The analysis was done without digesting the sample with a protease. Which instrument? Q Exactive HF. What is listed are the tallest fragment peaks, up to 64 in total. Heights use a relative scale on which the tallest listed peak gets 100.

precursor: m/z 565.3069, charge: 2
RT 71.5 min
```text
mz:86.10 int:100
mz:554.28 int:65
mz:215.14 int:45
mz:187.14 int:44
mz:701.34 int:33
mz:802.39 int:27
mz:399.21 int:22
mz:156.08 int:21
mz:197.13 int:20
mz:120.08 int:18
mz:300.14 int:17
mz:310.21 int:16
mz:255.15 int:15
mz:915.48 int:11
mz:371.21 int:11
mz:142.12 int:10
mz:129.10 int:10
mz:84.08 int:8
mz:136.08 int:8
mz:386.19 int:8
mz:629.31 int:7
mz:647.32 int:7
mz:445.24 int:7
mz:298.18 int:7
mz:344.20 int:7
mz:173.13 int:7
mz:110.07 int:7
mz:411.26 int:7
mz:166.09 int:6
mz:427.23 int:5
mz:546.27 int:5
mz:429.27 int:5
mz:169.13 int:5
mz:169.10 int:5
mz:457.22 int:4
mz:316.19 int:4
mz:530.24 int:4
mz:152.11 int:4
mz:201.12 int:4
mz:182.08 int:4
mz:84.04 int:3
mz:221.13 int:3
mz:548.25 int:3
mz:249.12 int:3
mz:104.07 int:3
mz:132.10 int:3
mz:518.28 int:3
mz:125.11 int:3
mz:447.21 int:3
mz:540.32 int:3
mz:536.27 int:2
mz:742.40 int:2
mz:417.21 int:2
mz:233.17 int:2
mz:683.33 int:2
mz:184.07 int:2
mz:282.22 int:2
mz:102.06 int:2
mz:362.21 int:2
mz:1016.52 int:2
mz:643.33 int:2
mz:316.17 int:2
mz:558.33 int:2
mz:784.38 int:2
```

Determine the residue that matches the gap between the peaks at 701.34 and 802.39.
The gap equals 101.05 and corresponds to threonine (T), which has a residue mass of 101.05.

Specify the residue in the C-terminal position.
H, that is, histidine.

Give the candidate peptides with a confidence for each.
LTITFPAMVH
P(correct): 0.99

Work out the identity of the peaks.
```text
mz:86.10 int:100 imm L/I
mz:554.28 int:65 y5
mz:215.14 int:45 b2
mz:187.14 int:44 a2
mz:701.34 int:33 y6
mz:802.39 int:27 y7
mz:399.21 int:22 int PAMV
mz:156.08 int:21 y1
mz:197.13 int:20 b2-H2O
mz:120.08 int:18 imm F
mz:300.14 int:17 int PAM
mz:310.21 int:16 b3-H2O
mz:255.15 int:15 y2
mz:915.48 int:11 y8
mz:371.21 int:11 ?
mz:142.12 int:10 ?
mz:129.10 int:10 ?
mz:84.08 int:8 ?
mz:136.08 int:8 ?
mz:386.19 int:8 y3
mz:629.31 int:7 ?
mz:647.32 int:7 ?
mz:445.24 int:7 ?
mz:298.18 int:7 int TIT-H2O
mz:344.20 int:7 int ITF-H2O
mz:173.13 int:7 ?
mz:110.07 int:7 imm H
mz:411.26 int:7 b4-H2O
mz:166.09 int:6 ?
mz:427.23 int:5 ?
mz:546.27 int:5 ?
mz:429.27 int:5 b4
mz:169.13 int:5 ?
mz:169.10 int:5 int PA
mz:457.22 int:4 y4
mz:316.19 int:4 int TIT
mz:530.24 int:4 ?
mz:152.11 int:4 ?
mz:201.12 int:4 ?
mz:182.08 int:4 ?
mz:84.04 int:3 ?
mz:221.13 int:3 int TF-CO
mz:548.25 int:3 ?
mz:249.12 int:3 int TF
mz:104.07 int:3 ?
mz:132.10 int:3 ?
mz:518.28 int:3 ?
mz:125.11 int:3 ?
mz:447.21 int:3 int FPAM
mz:540.32 int:3 ?
mz:536.27 int:2 ?
mz:742.40 int:2 ?
mz:417.21 int:2 int TFPA
mz:233.17 int:2 ?
mz:683.33 int:2 ?
mz:184.07 int:2 ?
mz:282.22 int:2 ?
mz:102.06 int:2 ?
mz:362.21 int:2 int ITF
mz:1016.52 int:2 y9
mz:643.33 int:2 ?
mz:316.17 int:2 int FPA
mz:558.33 int:2 b5-H2O
mz:784.38 int:2 y7-H2O
```

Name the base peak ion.
The ion at m/z 86.10 is imm L/I, corresponding to the immonium ion of leucine or isoleucine.

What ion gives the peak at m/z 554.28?
That's y5 at m/z 554.28, in other words the last 5 residues (PAMVH), charge 1+.